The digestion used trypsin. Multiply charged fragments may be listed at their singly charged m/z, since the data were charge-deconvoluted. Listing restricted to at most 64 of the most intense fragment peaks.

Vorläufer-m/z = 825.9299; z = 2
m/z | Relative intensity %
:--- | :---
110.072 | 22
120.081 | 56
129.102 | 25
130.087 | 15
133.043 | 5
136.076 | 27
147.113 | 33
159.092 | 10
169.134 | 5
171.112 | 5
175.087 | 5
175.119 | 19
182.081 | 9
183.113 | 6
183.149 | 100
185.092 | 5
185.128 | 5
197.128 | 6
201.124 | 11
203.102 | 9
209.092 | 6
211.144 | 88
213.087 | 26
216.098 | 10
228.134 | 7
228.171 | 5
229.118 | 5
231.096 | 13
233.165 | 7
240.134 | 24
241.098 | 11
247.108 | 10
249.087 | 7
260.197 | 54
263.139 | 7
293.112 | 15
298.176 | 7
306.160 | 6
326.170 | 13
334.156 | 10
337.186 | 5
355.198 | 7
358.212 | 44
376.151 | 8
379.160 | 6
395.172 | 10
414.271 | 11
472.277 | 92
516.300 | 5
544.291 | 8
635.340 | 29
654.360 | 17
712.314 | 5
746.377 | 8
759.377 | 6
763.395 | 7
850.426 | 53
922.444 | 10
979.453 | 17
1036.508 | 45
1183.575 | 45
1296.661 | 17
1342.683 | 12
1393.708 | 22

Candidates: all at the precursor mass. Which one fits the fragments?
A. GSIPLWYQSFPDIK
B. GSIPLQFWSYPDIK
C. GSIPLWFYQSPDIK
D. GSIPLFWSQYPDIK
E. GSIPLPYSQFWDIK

It is D, GSIPLFWSQYPDIK. Matched ions (b and y): 8 for A, 8 for B, 9 for C, 11 for D and 6 for E.

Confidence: 0.99
Assigned peaks:
- internal IP-28, 183.149
- y4, 472.277
- internal IP, 211.144
- imm. F, 120.081
- y2, 260.197
- y7, 850.426
- y8, 1036.508
- y9, 1183.575
- internal PLF, 358.212
- y1, 147.113
- y5, 635.340
- imm. Y, 136.076
- internal PD, 213.087
- y1-18, 129.102
- b3-18, 240.134
- y11, 1393.708
- y10, 1296.661
- y1-17, 130.087
- internal PDI, 326.170
- internal SI, 201.124
- internal SQ, 216.098
- imm. W, 159.092
- internal FW, 334.156
- internal PLFW, 544.291
- internal YPD, 376.151
- y6-17, 746.377
- b4, 355.198
- y6, 763.395
- internal SIP, 298.176
- internal SQY, 379.160
- internal SI-18, 183.113
- internal PLFWSQ, 759.377
- internal FW-28, 306.160
- internal PD-28, 185.092
- internal DI, 229.118
- b4-18, 337.186